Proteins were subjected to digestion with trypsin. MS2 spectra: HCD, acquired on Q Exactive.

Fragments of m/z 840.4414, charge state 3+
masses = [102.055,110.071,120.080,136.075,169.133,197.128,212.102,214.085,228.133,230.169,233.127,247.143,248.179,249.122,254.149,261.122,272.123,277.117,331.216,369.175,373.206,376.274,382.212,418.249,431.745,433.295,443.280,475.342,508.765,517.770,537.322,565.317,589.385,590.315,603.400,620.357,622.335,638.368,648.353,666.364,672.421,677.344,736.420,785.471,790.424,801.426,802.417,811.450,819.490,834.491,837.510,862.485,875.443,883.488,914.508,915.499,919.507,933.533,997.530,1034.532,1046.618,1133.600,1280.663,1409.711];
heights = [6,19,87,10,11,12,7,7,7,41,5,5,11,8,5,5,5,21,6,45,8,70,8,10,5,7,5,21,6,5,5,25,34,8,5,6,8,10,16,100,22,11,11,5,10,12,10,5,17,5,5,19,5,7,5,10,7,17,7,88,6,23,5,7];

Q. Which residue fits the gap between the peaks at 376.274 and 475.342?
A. The distance between the peaks is 99.068, which fits the residue mass of valine (V), 99.068.

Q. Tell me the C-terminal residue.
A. Lysine, K.

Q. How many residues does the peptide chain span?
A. 18 amino acid residues.

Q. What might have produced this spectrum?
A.
1) [TMT6plex]-TSFTPVGDVFELNFM[Oxidation]NVK[TMT6plex] 0.90

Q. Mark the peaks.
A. 666.364 b4 | 1034.532 b8 | 120.080 imm F | 376.274 y1 | 369.175 int PVGD | 230.169 cleaved tag | 589.385 y3 | 565.317 b3 | 1133.600 b9 | 672.421 y4-CH4SO | 475.342 y2 | 277.117 int FE | 862.485 b6 | 933.533 y6-CH4SO | 819.490 y5-CH4SO | 648.353 b4-H2O | 197.128 int PV | 169.133 int PV-CO | 736.420 y4 | 638.368 a4 | 418.249 b2 | 249.122 int FT | 1409.711 b11 | 228.133 int LN | 919.507 b7 | 883.488 y5 | 997.530 y6 | 331.216 b1 | 102.055 imm E | 1046.618 y7-CH4SO | 254.149 int PVG | 537.322 a3 | 834.491 a6 | 272.123 int VGD | 247.143 int VF | 1280.663 b10

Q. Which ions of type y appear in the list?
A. y1, y2, y3, y4, y5 and y6.

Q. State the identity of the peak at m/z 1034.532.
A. The peak at m/z 1034.532 is assigned to b8, which represents the first 8 residues (TSFTPVGD), charge 1+.